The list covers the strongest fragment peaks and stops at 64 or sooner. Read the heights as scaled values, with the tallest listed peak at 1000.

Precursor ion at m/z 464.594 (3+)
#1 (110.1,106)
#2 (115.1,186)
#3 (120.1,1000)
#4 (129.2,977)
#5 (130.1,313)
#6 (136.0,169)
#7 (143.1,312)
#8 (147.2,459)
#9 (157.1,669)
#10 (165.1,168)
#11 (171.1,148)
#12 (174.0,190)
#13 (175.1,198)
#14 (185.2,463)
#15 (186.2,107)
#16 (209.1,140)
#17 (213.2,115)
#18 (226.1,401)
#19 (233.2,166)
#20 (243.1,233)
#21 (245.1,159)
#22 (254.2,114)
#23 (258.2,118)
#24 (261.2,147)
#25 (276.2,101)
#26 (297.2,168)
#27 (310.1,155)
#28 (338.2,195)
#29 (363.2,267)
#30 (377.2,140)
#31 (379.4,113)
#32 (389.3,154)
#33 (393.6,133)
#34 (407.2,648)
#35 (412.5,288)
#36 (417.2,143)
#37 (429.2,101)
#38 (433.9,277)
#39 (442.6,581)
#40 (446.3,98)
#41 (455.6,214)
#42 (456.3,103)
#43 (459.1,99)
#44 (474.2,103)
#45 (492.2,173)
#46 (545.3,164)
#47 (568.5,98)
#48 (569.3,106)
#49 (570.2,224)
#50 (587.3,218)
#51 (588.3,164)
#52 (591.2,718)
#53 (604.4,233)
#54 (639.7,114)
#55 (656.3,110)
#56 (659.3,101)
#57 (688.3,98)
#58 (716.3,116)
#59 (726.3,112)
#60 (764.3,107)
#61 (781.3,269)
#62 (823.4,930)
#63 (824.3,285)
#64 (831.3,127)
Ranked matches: {"LAAANKPGVYPYK": "almost certain"}
Mods: none; Elemental formula: C66H102N16O17; Calculated mass: 1390.7609 Da; Cleavages seen: 7 of 12; Taxon: Salmonella phage; Measured neutral mass: 1390.760 Da
Peak annotations: 147.2 = y1; 310.1 = y2; 407.2 = y3; 570.2 = y4; 726.3 = y6; 823.4 = y7; 604.4 = y11++; 185.2 = b2; 157.1 = a2; 569.3 = b6 or y10++; 136.0 = Y immonium; 824.3 = y7 13C

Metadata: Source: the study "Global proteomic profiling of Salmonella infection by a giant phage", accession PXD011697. The material is from Salmonella phage SPN3US. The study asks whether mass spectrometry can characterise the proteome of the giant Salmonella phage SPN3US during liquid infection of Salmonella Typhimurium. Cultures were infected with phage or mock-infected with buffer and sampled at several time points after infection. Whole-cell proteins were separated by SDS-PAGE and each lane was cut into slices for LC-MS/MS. Sample details: material: cells; medium: M9CA medium with glucose. Proteins were digested with trypsin. Acquisition instrument: Orbitrap Fusion Lumos. Fragment tolerance: 0.5 m/z.